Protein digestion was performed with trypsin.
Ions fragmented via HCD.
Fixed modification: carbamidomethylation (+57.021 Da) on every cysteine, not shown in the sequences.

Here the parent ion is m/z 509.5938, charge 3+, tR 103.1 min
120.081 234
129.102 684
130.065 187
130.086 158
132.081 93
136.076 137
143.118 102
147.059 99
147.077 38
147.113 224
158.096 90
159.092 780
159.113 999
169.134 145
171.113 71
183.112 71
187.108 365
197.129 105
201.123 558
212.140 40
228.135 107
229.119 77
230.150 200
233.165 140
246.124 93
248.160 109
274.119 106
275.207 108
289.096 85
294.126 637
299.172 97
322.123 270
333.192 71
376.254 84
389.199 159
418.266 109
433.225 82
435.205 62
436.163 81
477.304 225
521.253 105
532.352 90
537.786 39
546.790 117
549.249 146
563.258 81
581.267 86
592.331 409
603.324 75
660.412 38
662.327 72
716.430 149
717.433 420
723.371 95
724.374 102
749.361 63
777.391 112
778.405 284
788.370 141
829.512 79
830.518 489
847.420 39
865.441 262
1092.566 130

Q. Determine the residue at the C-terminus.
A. Lysine, written K.

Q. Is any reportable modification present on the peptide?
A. Yes, this peptide has carbamylation on the N-terminus.

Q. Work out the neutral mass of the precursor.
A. 1525.760 Da [(m/z − 1.00728) × 3].

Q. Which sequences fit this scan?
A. [Carbamyl]-MFIGGLSWDTTKK (confidence 0.99)

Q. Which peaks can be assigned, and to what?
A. y(1) +K = 147.113 | y(2) +K = 275.207 | y(3) +T = 376.254 | y(4) +T = 477.304 | y(5) +D = 592.331 | y(6) +W = 778.405 | y(7) +S = 865.441 | y(7)^2 = 433.225 | y(10) +GGL = 1092.566 | y(10)^2 = 546.790 | y(11)^2 +I = 603.324 | b(2) +[Carbamyl]-MF = 322.123 | b(3) +I = 435.205 | b(5) +GG = 549.249 | b(6) +L = 662.327 | b(7) +S = 749.361 | y(1)-H2O = 129.102 | y(1)-NH3 = 130.086 | y(4)-H2O^2 = 230.150 | y(7)-H2O = 847.420 | y(10)-H2O^2 = 537.786 | a(1) = 147.059 | a(2) = 294.126 | a(5) = 521.253 | int. IG-CO = 143.118 | int. IG = 171.113 | int. LS-H2O = 183.112 | int. LS = 201.123 | int. IGG = 228.135 | int. SW-CO = 246.124 | int. SW = 274.119 | F immonium = 120.081 | W immonium = 159.092

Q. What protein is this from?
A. Heterogeneous nuclear ribonucleoprotein D0 (HNRNPD, Q14103), residues 99 to 111.

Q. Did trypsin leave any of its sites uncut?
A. 1 (after K12).

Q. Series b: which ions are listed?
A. b2, b3, b5, b6 and b7.

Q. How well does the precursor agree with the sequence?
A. Expected m/z 509.5939; deviation -0.2 ppm.